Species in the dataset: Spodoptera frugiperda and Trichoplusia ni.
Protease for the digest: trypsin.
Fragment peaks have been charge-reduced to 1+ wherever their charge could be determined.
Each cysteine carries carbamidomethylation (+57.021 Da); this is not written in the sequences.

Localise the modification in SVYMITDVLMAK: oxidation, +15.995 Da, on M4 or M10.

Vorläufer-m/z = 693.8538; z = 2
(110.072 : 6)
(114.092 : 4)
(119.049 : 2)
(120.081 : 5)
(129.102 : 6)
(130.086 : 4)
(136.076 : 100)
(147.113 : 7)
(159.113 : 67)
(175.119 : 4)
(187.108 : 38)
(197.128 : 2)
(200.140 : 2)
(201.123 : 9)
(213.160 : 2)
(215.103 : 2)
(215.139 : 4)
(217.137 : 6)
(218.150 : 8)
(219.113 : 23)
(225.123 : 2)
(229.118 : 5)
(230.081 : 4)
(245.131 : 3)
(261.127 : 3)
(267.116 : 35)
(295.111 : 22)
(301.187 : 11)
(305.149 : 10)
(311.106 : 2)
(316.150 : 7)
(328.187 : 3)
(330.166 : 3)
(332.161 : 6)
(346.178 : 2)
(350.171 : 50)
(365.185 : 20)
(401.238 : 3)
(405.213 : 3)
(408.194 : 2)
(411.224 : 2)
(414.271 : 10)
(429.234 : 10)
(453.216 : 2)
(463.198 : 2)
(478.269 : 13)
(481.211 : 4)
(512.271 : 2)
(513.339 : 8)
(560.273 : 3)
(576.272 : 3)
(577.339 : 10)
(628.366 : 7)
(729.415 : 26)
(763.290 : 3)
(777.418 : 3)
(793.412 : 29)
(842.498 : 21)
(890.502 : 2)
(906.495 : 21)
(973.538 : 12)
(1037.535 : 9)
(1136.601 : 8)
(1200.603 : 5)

Site assignment: M10 (SVYMITDVLM[Oxidation]AK). The site that agrees with y3 at 365.185, y7 at 793.412 and y8 at 906.495 is M10 and not M4.

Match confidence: 99%
Matched peaks: y1-H2O = 129.102, y1-NH3 = 130.086, imm. Y = 136.076, y1 = 147.113, a2 = 159.113, b2 = 187.108, internal IT-H2O = 197.128, y2-H2O = 200.140, y2-NH3 = 201.123, internal VL = 213.160, internal DV = 215.103, internal IT = 215.139, internal MI-CO = 217.137, y2 = 218.150, internal MI = 245.131, internal LM[Oxidation] = 261.127, internal YM-CO = 267.116, internal YM = 295.111, y3-CH4SO = 301.187, internal TDV = 316.150, internal DVL = 328.187, internal ITD = 330.166, b3-H2O = 332.161, internal MIT = 346.178, b3 = 350.171, y3 = 365.185, internal YMI = 408.194, y4-CH4SO = 414.271, internal ITDV = 429.234, a4 = 453.216, b4-H2O = 463.198, y4 = 478.269, b4 = 481.211, y5-CH4SO = 513.339, y5 = 577.339, y6-CH4SO = 628.366, y7-CH4SO = 729.415, y7 = 793.412, y8-CH4SO = 842.498, y8 = 906.495, y9-CH4SO = 973.538, y9 = 1037.535, y10-CH4SO = 1136.601, y10 = 1200.603